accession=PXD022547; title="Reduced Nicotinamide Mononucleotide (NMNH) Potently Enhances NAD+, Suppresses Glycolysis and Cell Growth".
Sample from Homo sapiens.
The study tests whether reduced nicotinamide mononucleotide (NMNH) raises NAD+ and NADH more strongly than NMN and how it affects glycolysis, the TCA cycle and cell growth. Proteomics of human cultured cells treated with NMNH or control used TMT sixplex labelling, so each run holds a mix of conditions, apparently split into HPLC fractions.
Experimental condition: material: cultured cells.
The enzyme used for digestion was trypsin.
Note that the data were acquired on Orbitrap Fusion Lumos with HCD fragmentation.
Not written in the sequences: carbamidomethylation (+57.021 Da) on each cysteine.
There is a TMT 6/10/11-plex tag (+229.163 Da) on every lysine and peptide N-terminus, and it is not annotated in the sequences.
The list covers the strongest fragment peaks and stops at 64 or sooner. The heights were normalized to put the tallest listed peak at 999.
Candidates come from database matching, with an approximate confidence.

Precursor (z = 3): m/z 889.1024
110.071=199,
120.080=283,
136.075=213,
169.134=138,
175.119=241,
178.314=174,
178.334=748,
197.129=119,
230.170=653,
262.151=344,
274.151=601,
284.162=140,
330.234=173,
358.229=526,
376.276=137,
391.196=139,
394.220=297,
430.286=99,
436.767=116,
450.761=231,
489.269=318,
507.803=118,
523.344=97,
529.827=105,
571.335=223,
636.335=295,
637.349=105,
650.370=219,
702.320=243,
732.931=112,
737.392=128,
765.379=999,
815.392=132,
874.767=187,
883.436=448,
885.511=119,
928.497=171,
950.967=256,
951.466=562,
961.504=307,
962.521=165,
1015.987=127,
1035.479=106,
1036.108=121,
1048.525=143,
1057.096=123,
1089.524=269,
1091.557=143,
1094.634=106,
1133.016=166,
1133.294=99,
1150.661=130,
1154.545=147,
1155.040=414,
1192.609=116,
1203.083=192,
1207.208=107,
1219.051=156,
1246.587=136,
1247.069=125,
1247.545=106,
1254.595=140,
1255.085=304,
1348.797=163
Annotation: b4 at 765.379 | whole tag at 230.170 | y4(2+) at 274.151 | y16(2+) iso1 at 951.466 | b1 at 358.229 | precursor-NH3(3+) at 883.436 | y2 at 262.151 | b2 at 489.269 | b6 at 961.504 | b3 at 636.335 | F immonium at 120.080 | y16(2+) at 950.967 | y6-NH3 at 702.320 | y1 at 175.119 | Y immonium at 136.075 | a1 at 330.234 | y8-NH3 at 928.497 | y19(2+) at 1154.545 | b7 at 1048.525 | y9-NH3 at 1091.557 | int(PVS) at 284.162 | y3 at 391.196 | int(PV-CO) at 169.134 | y7-NH3 at 815.392 | int(PV) at 197.129 | y10-NH3 at 1192.609
ID: QMFEPVSCTFTYLLGDRESR
Match confidence: 0.99
Theoretical neutral mass: 2664.2879 Da | Error: -0.9 ppm | Explained intensity: 54% | Cleavages seen: 10 of 19 | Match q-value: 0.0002 | Protein: Persulfide dioxygenase ETHE1, mitochondrial (ETHE1, O95571) | Location: 27-46 | Observed mass: 2664.285 Da | Stretches of unproven order: P5-V6, C8-D16